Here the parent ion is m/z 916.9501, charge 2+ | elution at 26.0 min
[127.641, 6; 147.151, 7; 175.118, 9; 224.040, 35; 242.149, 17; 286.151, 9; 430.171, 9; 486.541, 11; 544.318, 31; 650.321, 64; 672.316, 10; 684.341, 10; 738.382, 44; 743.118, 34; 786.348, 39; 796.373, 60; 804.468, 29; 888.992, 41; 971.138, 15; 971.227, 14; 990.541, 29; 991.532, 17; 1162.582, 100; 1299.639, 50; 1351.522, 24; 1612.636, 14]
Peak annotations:
y11 1162.582
y12²⁺ 650.321
y14²⁺ 796.373
y12 1299.639
y5 544.318
y7 804.468
y9 990.541
b2 242.149
internal-YEH 430.171
y1 175.118
y2-NH3 286.151
Peptide: LQYEHGDADFIGLAQR
Confidence: 0.90
Modified residues: none
Molecular formula: C81H121N23O26
Mass error: +0.2 ppm
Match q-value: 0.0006
Protein: Aldehyde-alcohol dehydrogenase (SS50377_16326, K7R8N2)
Position in protein: 569-584
Precursor neutral mass: 1831.886 Da
Order not fixed by the main ion series: L1-Q2, Y3-E4, G6-D7, A8-D9, F10-I11, G12-Q15

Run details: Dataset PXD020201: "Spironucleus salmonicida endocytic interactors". Taxon: Spironucleus salmonicida. The protein sample was treated with trypsin for digestion. The experiment used Orbitrap Fusion Lumos as its mass spectrometer.